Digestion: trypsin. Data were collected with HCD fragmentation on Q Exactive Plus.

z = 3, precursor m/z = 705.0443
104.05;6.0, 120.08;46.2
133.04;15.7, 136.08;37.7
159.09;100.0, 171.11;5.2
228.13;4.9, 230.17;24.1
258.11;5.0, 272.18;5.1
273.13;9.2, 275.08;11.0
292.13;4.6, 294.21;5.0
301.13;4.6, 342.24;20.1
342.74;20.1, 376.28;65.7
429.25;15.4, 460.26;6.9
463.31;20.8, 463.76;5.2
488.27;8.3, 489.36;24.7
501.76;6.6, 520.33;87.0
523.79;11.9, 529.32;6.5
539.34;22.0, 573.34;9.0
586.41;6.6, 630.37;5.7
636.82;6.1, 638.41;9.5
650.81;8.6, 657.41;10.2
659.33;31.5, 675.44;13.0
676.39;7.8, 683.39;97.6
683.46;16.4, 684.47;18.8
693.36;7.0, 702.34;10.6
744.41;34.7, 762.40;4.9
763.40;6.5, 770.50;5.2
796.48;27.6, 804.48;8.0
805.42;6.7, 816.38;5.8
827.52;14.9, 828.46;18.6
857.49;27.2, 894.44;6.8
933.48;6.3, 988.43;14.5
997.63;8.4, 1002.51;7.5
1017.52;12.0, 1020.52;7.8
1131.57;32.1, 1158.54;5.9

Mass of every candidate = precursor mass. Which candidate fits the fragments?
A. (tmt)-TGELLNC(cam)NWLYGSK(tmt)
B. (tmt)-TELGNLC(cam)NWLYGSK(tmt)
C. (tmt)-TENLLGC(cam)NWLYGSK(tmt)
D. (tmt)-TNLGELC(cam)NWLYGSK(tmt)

B
Matched ions (b and y): 9 for A, 12 for B, 9 for C and 9 for D.

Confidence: very high
Ion assignments:
  133.04 immonium C(cam)
  136.08 immonium Y
  159.09 immonium W
  171.11 internal LG
  228.13 internal NL
  230.17 whole tag
  273.13 internal NW-CO
  275.08 internal C(cam)N
  301.13 internal NW
  376.28 y1
  460.26 b2
  463.31 y2
  520.33 y3
  573.34 b3
  630.37 b4
  683.39 y4
  744.41 b5
  796.48 y5
  857.49 b6
  1017.52 b7
  1131.57 b8
Probable second peptide in the scan: (tmt)-IEGFEQSYQEWLK(tmt) (3+, m/z 705.71): y2 489.36, b3 529.32, y3 675.44, b4 676.39, y4 804.48, b6 933.48, b7 1020.52